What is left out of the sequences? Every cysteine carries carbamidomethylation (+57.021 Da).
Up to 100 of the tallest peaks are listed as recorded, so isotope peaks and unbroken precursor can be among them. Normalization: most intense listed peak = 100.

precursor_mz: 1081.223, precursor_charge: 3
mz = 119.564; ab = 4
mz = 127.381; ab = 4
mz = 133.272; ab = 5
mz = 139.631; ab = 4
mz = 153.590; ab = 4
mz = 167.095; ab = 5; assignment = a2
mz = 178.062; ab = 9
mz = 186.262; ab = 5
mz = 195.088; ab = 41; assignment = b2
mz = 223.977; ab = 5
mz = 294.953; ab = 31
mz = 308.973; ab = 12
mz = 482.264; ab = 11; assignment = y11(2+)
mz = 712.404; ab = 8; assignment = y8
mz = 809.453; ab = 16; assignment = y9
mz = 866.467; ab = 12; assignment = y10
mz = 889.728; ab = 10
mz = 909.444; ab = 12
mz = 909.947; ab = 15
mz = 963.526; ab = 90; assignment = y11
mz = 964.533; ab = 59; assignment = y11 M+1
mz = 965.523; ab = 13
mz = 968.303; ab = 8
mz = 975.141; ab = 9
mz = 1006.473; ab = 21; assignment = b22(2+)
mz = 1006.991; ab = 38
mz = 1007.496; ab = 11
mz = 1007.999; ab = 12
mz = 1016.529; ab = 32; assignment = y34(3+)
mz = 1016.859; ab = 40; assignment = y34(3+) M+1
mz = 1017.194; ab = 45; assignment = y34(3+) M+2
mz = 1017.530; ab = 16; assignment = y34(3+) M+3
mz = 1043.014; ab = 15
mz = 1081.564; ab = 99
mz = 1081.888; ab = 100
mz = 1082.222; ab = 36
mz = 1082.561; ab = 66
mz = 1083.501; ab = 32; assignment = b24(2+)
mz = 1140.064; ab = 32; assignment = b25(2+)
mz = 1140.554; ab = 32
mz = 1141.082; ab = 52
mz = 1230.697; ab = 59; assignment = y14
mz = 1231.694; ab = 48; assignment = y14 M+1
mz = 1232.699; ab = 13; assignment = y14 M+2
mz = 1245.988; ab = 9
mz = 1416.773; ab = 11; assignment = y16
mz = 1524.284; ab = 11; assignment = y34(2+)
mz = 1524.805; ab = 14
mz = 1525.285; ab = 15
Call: GHPGPSGPPGKPGYGSPGLQGEPGLPGPPGPSAVGK
Match probability: 0.60
Measured neutral mass: 3240.647 Da

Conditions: Organism: Homo sapiens. The proteins had been digested by trypsin. The fragments were produced by HCD.